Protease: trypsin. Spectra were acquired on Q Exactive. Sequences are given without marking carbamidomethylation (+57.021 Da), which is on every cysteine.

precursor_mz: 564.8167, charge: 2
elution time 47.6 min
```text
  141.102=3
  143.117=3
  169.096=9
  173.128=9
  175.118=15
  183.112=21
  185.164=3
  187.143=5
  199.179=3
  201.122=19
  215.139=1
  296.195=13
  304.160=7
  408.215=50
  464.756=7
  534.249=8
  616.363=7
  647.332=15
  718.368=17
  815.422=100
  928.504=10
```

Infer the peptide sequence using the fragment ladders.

The neutral mass of the precursor (m/z 564.8167, 2+) is 1127.619 Da.

y ions, from the C-terminus, starting at water plus a proton (19.018):
y1 175.118: +156.100 = R
y2 304.160: +129.042 = E
y4 534.249: +230.089 = a mass that would fit E + T, or M + V
y5 647.332: +113.083 = L/I
y6 718.368: +71.036 = A
y7 815.422: +97.054 = P
y8 928.504: +113.082 = L/I
End of the y ladder to MH+: 200.12 = a mass that would fit L/I + S, or T + V

So far the sequence reads [200.12]LPAL[230.089]ER, with masses in place of the unread parts. Read L as L or I.

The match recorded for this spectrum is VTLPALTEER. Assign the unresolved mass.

200.12: VT, 200.116 by calculation
230.089: TE, 230.090 by calculation
Whole peptide: calculated 1127.619 Da, measured 1127.619.

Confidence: near certain
Peak assignments:
141.102,internal PA-28
169.096,internal PA
173.128,a2
175.118,y1
183.112,b2-18
187.143,internal TL-28
201.122,b2
215.139,internal TL
296.195,b3-18
304.160,y2
408.215,y7^2
464.756,y8^2
534.249,y4
647.332,y5
718.368,y6
815.422,y7
928.504,y8